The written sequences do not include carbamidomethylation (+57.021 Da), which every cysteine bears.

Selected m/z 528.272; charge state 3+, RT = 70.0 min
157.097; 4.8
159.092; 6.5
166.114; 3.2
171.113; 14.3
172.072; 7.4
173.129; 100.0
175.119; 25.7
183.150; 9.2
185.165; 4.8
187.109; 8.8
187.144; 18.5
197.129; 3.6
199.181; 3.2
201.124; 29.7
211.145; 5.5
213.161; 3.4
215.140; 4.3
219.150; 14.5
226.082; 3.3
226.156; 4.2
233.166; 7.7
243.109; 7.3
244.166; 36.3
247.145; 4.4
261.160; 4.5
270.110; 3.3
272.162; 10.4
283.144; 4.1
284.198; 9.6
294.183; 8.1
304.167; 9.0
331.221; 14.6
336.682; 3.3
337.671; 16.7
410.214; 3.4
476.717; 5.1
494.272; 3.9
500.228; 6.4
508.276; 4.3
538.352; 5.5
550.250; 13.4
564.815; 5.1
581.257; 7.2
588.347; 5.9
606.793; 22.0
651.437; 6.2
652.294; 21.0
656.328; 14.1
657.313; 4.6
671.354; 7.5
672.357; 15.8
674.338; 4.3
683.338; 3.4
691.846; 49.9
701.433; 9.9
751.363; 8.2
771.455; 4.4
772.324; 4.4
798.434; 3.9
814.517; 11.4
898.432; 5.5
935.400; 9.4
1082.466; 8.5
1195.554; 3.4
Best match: TVAVLFYDNNDRR
Match confidence: confident, 99%
Alternative assignments: none close
Mods: none; Elemental formula: C69H107N21O22; Calculated mass: 1581.7900 Da; Bond coverage: 8 of 12; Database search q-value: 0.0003; Stretches of unproven order: T1-V2, Y7-D8, N9-D11
Interpreted peaks:
| m/z | ion |
|---|---|
| 166.114 | y2^2+ |
| 171.113 | int. VA |
| 173.129 | a2 |
| 175.119 | y1 |
| 185.165 | int. VL-28 |
| 201.124 | b2 |
| 213.161 | int. VL |
| 233.166 | int. LF-28 |
| 244.166 | a3 |
| 261.160 | int. LF |
| 272.162 | b3 |
| 284.198 | int. AVL |
| 331.221 | y2 |
| 337.671 | y5^2+ |
| 476.717 | y7^2+ |
| 550.250 | y8^2+ |
| 606.793 | y9^2+ |
| 656.328 | y10^2+ |
| 657.313 | y5-17 |
| 674.338 | y5 |
| 683.338 | y11-17^2+ |
| 691.846 | y11^2+ |
| 935.400 | y7-17 |
| 1082.466 | y8-17 |
| 1195.554 | y9-17 |
Looks chimeric with: GVFVAGDDFK (2+, m/z 527.76): b2 157.097, y2 294.183, b3 304.167, y5 581.257, y6 652.294, y7 751.363, y8 898.432

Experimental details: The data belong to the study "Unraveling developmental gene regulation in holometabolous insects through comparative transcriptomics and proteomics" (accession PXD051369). Source organism: Bombyx mori. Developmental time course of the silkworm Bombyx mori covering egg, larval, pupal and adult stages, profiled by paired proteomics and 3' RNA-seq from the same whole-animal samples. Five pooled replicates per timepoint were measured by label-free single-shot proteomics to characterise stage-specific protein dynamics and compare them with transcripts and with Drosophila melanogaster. Sample details: material: whole animal; time: pupa, day 3 post-pupation; stage: pupa. Digested with trypsin. Which instrument and fragmentation? Orbitrap Exploris 480 and HCD.